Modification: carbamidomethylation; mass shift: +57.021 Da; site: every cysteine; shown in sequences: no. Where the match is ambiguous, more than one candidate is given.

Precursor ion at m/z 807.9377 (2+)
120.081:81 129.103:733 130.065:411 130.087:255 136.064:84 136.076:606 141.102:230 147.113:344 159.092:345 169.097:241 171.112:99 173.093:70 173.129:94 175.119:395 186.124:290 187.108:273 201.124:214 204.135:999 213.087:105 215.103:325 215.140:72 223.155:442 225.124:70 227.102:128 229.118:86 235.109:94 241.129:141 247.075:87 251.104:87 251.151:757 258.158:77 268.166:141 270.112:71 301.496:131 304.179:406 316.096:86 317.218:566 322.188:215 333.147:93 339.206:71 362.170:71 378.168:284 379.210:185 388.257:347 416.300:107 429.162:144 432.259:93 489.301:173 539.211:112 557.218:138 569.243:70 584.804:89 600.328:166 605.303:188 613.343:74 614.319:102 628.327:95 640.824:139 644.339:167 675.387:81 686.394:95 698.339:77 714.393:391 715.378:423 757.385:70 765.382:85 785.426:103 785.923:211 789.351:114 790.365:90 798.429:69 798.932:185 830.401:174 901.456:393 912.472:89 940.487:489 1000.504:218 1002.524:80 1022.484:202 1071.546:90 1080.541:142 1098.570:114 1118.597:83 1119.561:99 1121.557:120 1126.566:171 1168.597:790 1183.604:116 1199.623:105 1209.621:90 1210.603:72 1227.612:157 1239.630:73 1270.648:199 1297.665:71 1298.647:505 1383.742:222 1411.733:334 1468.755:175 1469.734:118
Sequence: TRLNQTPEWTALGK (99%)
Calculated mass: 1613.8526 Da | Precursor mass error: +5.1 ppm | Precursor neutral mass: 1613.861 Da | Residues the ladder does not order: T1-R2, L3-Q5, P7-E8
Matched peaks:
y1-18	129.103
y1-17	130.087
y1	147.113
imm W	159.092
y2-18	186.124
y2-17	187.108
y2	204.135
b2-17	241.129
b2	258.158
y3	317.218
y4	388.257
y5	489.301
b10-18(2+)	605.303
b5	613.343
b10(2+)	614.319
b11-18(2+)	640.824
y6	675.387
a6	686.394
b6	714.393
precursor-18(2+)	798.932
b8	940.487
y9	1002.524
a9	1098.570
b9	1126.566
a10	1199.623
b10-18	1209.621
b10-17	1210.603
b10	1227.612
a11	1270.648
b11	1298.647
a12	1383.742
b12	1411.733
b13	1468.755

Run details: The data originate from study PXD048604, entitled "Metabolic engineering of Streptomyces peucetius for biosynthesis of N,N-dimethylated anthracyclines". Sampled organism(s): Streptomyces peucetius subsp. caesius. The enzyme used for digestion was trypsin. For these measurements the instrument was Q Exactive HF and fragmentation was done by HCD.